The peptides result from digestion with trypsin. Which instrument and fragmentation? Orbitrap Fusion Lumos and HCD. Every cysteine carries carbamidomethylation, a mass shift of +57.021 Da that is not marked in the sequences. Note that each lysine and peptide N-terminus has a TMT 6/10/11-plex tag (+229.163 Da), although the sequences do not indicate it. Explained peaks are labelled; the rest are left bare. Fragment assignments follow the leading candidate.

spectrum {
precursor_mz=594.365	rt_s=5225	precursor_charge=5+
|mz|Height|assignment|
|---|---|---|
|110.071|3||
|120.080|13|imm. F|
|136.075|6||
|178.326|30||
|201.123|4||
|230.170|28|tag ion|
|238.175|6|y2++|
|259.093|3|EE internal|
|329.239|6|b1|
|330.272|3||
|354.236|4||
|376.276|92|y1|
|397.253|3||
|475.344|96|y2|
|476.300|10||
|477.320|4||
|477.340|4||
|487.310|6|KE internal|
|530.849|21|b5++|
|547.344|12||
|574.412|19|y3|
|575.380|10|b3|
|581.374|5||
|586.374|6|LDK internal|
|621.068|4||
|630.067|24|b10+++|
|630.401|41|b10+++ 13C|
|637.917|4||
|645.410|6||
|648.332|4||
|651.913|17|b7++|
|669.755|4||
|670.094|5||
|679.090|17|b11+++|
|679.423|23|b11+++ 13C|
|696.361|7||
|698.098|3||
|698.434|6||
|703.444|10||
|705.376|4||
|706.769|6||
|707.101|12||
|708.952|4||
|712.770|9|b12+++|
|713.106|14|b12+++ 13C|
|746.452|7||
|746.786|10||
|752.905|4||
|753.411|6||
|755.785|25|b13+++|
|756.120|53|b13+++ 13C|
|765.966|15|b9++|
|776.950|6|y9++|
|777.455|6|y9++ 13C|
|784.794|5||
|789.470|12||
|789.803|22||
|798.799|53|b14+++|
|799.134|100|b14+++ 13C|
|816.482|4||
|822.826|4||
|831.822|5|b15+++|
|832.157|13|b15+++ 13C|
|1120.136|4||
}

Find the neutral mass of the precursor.
2966.789 Da, from (m/z − 1.00728) × 5.

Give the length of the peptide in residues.
Its length is 17 residues.

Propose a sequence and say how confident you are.
VFVQKEILDKFTEEVVK
Est. probability: 0.99

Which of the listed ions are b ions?
b1, b3, b5, b7, b9, b10, b11, b12, b13, b14 and b15.

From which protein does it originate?
4-trimethylaminobutyraldehyde dehydrogenase (ALDH9A1, P49189), residues 294 to 310.

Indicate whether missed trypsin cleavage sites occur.
2 missed: after K5 and K10.

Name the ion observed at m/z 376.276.
The ion observed at m/z 376.276 is y1. It represents the last residue (K), charge 1+.